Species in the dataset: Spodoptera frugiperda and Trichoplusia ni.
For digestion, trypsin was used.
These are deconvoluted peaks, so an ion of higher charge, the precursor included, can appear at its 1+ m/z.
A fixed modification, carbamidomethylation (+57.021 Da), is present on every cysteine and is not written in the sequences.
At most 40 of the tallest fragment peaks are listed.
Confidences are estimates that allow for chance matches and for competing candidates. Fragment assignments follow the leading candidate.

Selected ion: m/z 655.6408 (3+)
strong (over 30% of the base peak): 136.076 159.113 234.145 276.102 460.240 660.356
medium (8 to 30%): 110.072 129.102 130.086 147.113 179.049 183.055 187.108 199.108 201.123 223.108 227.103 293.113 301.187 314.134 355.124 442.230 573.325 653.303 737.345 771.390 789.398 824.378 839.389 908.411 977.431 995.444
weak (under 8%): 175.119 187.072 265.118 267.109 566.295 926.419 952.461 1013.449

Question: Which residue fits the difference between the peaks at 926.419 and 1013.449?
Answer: They sit 87.030 apart, and that matches serine (S) (residue mass 87.032).

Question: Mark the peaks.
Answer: 147.113 (y1 +K), 234.145 (y2 +S), 460.240 (y4 +PE), 573.325 (y5 +L), 660.356 (y6 +S), 789.398 (y7 +E), 952.461 (y8 +Y), 187.108 (b2 +SV), 566.295 (b5 +LEH), 839.389 (b8 +SGE), 926.419 (b9 +S), 1013.449 (b10 +S), 129.102 (y1-H2O), 130.086 (y1-NH3), 442.230 (y4-H2O), 771.390 (y7-H2O), 908.411 (b9-H2O), 995.444 (b10-H2O), 159.113 (a2), 187.072 (int(GE)), 199.108 (int(PE-CO)), 201.123 (int(SL)), 227.103 (int(PE)), 265.118 (int(YE-CO)), 267.109 (int(EH)), 293.113 (int(YE)), 314.134 (int(PES)), 110.072 (imm. H), 136.076 (imm. Y)

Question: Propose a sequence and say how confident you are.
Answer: SVLEHSGESSYESLPESK
Match confidence: very strong, 99%

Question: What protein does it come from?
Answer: Ubiquitin carboxyl-terminal hydrolase (LOC118271677, A0A9R0DNA6, Spodoptera frugiperda), residues 681 to 698; it is shared, with other genes numbering 1.

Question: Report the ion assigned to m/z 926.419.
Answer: At m/z 926.419: b9, corresponding to the first 9 residues (SVLEHSGES), charge 1+.

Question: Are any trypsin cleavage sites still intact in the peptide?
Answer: Zero missed sites.